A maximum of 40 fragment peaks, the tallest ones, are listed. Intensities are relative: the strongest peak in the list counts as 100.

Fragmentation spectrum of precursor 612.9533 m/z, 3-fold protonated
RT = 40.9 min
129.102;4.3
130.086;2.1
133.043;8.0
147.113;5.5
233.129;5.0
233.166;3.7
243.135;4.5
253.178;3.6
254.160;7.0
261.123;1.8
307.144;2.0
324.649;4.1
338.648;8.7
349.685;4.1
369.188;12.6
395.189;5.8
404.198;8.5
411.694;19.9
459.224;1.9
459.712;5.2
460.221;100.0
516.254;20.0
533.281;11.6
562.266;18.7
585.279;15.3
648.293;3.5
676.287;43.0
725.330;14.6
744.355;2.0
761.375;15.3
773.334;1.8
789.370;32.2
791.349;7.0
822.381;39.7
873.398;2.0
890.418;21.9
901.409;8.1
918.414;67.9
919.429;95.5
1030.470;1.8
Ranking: none found

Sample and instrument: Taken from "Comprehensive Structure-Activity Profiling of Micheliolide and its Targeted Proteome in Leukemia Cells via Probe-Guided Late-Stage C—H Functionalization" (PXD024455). In terms of species, the sample is from Homo sapiens. The sample: strain: M9-ENL1; material: cell lysate; extract: neutravidin pull-down with biotinylated micheliolide probe. Enzyme: trypsin. Mass spectrometer: Q Exactive Plus. Fragmentation method: HCD.